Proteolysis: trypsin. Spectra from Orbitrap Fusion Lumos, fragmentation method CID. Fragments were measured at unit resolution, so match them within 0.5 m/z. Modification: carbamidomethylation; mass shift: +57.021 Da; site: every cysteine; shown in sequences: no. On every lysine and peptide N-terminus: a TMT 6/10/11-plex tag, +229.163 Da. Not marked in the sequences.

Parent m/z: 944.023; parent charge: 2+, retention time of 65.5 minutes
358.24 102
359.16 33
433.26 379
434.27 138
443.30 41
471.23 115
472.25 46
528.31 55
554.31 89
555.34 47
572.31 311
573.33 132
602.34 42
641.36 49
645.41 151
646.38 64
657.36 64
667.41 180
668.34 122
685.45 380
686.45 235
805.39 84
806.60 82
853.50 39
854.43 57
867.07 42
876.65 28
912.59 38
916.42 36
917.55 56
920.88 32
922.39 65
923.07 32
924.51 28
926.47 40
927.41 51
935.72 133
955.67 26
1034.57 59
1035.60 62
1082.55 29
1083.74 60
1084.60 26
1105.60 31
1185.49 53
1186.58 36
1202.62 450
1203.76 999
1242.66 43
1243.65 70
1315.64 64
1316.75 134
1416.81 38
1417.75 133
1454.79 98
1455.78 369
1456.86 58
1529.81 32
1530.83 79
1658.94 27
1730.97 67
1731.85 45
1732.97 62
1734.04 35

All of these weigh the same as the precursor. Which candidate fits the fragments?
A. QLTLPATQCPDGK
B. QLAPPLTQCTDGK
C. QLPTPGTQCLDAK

Which one? A, QLTLPATQCPDGK. The b and y ion matches total 17 for A, 6 for B and 5 for C.

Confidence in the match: 0.99
Ion assignments:
358.24: b1
433.26: y2
434.27: y2 isotope
443.30: a2
471.23: b2
472.25: b2 isotope
554.31: b3-H2O
572.31: b3
573.33: b3 isotope
645.41: y4
646.38: y4 isotope
657.36: a4
667.41: b4-H2O
685.45: b4
805.39: y5
853.50: b6
916.42: y6-NH3
1034.57: y7
1082.55: b8
1105.60: y8
1185.49: y9-NH3
1186.58: y9-NH3 isotope
1202.62: y9
1242.66: b9
1315.64: y10
1416.81: y11
1454.79: b11
1529.81: y12